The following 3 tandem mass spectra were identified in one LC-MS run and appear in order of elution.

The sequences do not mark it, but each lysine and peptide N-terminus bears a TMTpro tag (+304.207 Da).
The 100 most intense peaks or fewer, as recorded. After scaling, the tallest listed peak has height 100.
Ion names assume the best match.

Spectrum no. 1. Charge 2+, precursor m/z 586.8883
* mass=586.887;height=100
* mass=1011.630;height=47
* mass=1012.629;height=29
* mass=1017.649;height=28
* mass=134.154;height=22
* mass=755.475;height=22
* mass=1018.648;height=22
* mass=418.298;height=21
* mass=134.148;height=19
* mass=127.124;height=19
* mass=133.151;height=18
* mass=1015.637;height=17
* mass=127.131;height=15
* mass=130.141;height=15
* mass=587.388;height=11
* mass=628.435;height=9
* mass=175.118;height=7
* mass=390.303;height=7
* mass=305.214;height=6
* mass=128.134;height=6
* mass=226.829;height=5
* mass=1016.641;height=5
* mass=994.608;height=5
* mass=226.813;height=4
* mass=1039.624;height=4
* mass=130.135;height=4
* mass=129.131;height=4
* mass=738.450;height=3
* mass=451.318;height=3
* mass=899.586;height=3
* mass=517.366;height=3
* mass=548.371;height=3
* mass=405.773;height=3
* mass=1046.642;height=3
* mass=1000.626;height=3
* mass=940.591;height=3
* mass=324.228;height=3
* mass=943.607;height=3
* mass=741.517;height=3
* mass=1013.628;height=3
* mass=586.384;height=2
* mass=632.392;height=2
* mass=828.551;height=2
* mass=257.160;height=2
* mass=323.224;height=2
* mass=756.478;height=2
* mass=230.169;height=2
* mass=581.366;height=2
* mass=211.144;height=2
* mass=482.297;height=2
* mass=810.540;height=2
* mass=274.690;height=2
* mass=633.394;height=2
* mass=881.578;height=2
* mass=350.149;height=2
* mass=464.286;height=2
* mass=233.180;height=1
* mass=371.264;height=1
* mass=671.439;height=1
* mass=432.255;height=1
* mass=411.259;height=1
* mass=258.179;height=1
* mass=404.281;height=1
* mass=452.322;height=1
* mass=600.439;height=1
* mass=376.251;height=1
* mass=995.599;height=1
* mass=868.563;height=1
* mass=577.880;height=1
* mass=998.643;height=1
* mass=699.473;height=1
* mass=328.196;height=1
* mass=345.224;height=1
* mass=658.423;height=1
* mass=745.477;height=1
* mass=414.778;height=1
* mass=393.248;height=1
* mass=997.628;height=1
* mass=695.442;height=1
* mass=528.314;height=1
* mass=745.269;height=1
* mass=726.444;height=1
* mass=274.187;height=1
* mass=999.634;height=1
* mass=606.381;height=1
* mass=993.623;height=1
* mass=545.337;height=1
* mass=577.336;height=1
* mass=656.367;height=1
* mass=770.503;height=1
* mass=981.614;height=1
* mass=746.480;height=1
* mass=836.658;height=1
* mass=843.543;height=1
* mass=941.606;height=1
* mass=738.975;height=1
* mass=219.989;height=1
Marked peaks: [(175.12, "y1 +R"), (274.19, "y2 +V"), (345.22, "y3 +A"), (432.26, "y4 +S"), (545.34, "y5 +L"), (658.42, "y6 +L"), (755.48, "y7 +P"), (418.30, "b1 +L"), (628.44, "b3 +PL"), (741.52, "b4 +L"), (828.55, "b5 +S"), (899.59, "b6 +A"), (257.16, "y2-NH3"), (328.20, "y3-NH3"), (528.31, "y5-NH3"), (738.45, "y7-NH3"), (810.54, "b5-H2O"), (881.58, "b6-H2O"), (390.30, "a1"), (600.44, "a3"), (577.88, "p-H2O^2+"), (586.89, "p^2+"), (324.23, "internal-PLL"), (411.26, "internal-PLLS"), (482.30, "internal-PLLSA"), (581.37, "internal-PLLSAV"), (305.21, "tag ion"), (127.12, "tag reporter"), (127.13, "tag reporter"), (128.13, "tag reporter"), (129.13, "tag reporter"), (130.14, "tag reporter"), (130.14, "tag reporter"), (133.15, "tag reporter"), (134.15, "tag reporter"), (134.15, "tag reporter"), (587.39, "p^2+ isotope"), (756.48, "y7 isotope")]
Rank 1: LPLLSAVR (0.99)

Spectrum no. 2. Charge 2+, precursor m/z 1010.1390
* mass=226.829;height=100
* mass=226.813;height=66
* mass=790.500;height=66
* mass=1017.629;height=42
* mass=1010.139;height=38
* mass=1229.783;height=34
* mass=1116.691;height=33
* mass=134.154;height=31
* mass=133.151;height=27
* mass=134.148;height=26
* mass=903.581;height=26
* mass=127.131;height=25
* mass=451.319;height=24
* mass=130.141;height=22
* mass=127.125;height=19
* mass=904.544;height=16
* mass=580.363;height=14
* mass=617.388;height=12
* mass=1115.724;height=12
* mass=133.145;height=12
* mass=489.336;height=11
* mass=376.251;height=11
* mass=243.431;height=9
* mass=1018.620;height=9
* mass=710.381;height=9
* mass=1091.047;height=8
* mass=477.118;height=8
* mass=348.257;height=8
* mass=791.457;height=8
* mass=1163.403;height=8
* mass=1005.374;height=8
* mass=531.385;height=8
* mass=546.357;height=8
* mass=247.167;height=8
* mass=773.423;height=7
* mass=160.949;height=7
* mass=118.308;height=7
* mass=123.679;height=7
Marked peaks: [(451.32, "y1 +K"), (580.36, "y2 +E"), (790.50, "y4 +PI"), (903.58, "y5 +L"), (1115.72, "y7 +LV"), (376.25, "b1 +A"), (489.34, "b2 +L"), (546.36, "b3 +G"), (617.39, "b4 +A"), (791.46, "b6 +SS"), (904.54, "b7 +I"), (1017.63, "b8 +L"), (1116.69, "b9 +V"), (1229.78, "b10 +L"), (348.26, "a1"), (1010.14, "p^2+"), (127.13, "tag reporter"), (127.13, "tag reporter"), (130.14, "tag reporter"), (133.15, "tag reporter"), (133.15, "tag reporter"), (134.15, "tag reporter"), (134.15, "tag reporter")]
Rank 1: ALGASSILVLPIEK (0.99)

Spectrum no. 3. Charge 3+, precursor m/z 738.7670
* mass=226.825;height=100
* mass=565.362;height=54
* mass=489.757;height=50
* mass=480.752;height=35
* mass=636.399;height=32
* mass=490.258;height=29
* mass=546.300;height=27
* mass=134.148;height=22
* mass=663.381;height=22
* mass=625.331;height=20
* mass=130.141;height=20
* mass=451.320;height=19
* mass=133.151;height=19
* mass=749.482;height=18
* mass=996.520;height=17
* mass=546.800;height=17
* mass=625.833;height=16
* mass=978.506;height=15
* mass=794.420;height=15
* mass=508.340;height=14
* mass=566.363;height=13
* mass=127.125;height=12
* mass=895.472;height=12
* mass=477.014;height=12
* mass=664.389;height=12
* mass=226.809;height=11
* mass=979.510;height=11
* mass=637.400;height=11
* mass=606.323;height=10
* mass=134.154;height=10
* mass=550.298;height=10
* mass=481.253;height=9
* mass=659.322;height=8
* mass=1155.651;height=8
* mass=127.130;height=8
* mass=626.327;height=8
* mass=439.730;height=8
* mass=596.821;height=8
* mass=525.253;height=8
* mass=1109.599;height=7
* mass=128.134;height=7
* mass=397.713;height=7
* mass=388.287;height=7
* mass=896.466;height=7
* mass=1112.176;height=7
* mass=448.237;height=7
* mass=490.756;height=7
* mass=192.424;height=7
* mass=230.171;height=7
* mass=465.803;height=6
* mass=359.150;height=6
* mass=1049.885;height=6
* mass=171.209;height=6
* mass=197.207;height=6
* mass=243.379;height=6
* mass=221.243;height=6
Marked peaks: [(451.32, "y1 +K"), (508.34, "y2 +G"), (565.36, "y3 +G"), (636.40, "y4 +A"), (749.48, "y5 +L"), (550.30, "b2 +MN"), (663.38, "b3 +L"), (794.42, "b4 +M"), (895.47, "b5 +T"), (996.52, "b6 +T"), (1109.60, "b7 +I"), (465.80, "y7-NH3^2+"), (978.51, "b6-H2O"), (127.13, "tag reporter"), (127.13, "tag reporter"), (128.13, "tag reporter"), (130.14, "tag reporter"), (133.15, "tag reporter"), (134.15, "tag reporter"), (134.15, "tag reporter"), (566.36, "y3 isotope"), (637.40, "y4 isotope"), (664.39, "b3 isotope"), (979.51, "b6-H2O isotope")]
Rank 1: MNLMTTITGVVLAGGK (0.99)

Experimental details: The sample was digested using trypsin. Acquired on Orbitrap Fusion Lumos.